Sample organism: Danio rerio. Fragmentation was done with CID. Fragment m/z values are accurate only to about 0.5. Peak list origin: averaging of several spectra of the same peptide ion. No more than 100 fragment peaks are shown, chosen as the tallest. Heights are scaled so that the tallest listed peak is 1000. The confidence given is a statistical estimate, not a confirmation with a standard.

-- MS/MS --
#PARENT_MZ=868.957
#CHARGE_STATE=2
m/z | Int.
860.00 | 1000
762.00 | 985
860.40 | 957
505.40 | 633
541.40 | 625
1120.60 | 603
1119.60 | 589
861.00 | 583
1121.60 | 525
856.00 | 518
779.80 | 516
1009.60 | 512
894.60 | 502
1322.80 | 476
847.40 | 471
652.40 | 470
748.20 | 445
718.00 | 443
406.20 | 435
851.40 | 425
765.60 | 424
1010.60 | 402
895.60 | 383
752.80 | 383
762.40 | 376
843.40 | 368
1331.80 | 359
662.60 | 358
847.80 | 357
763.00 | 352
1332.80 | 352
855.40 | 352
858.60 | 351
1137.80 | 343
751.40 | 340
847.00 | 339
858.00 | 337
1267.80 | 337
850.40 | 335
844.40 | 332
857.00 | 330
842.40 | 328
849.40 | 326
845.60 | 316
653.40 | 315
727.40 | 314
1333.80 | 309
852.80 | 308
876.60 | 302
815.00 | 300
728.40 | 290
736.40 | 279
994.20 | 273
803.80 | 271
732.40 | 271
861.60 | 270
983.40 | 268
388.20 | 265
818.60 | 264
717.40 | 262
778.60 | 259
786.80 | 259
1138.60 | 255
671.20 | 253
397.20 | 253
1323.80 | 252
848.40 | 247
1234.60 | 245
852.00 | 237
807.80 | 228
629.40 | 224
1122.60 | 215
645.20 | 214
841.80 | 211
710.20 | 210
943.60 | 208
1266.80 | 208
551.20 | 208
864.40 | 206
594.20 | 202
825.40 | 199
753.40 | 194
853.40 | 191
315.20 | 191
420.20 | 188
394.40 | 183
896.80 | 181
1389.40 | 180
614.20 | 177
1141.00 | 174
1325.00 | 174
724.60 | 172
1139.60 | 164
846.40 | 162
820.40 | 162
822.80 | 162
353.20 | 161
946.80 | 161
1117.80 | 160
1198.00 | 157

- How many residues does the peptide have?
  Peptide length = 16 residues.

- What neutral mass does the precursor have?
  1735.899 Da, calculated as (m/z − 1.00728) × 2.

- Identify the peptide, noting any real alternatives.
  TLAEGKQDELFVGTTK
Match probability: 0.99

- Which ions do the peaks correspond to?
  397.20 b(4)-H2O, 406.20 y(4), 505.40 y(5), 652.40 y(6), 762.00 y(14) 2+, 765.60 y(7), 818.60 y(15) 2+, 825.40 b(8)-H2O, 860.00 precursor-H2O 2+, 894.60 y(8), 1009.60 y(9), 1010.60 y(9) isotope, 1137.80 y(10), 1322.80 y(12), 1323.80 y(12) isotope, 1331.80 b(12), 1332.80 b(12) isotope

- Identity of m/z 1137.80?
  The peak at m/z 1137.80 comes from y(10), that is, the last 10 residues (QDELFVGTTK), charge 1+.

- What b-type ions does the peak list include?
  b12.